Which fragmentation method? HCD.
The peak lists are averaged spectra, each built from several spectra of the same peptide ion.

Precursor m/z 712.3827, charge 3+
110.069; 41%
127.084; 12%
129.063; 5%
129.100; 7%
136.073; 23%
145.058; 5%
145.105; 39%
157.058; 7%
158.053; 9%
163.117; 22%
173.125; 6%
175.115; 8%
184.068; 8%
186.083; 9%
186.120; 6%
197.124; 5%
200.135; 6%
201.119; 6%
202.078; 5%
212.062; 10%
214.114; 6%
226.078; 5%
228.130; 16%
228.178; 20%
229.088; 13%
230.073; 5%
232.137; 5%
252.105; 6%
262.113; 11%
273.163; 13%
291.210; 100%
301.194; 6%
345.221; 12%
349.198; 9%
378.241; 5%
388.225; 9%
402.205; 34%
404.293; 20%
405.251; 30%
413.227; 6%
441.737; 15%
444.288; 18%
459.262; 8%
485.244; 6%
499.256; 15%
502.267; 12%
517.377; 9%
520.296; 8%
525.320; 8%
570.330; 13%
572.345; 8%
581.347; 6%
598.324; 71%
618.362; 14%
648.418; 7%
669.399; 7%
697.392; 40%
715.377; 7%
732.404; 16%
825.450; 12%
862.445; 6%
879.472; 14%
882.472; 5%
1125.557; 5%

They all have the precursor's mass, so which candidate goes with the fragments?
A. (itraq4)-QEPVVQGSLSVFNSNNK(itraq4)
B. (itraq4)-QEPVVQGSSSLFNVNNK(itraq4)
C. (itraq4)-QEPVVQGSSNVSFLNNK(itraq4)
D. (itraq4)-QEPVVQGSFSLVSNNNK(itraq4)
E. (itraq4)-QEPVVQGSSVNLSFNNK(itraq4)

The answer is B.

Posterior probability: 99%
Annotation:
mz,ion
145.058,internal GS
145.105,cleaved tag
173.125,internal SL-CO
186.083,internal QG
186.120,internal NV-CO
197.124,internal PV
200.135,internal VQ-CO
201.119,internal SL
214.114,internal NV
228.130,internal VQ
229.088,internal NN
262.113,internal FN
273.163,b1+
291.210,y1+
388.225,y2-NH3+
402.205,b2+
405.251,y2+
499.256,b3+
502.267,y3-NH3+
570.330,a4+
598.324,b4+
618.362,y4+
669.399,a5+
697.392,b5+
715.377,y5-NH3+
732.404,y5+
825.450,b6+
862.445,y6-NH3+
879.472,y6+
882.472,b7+
1125.557,b10-H2O+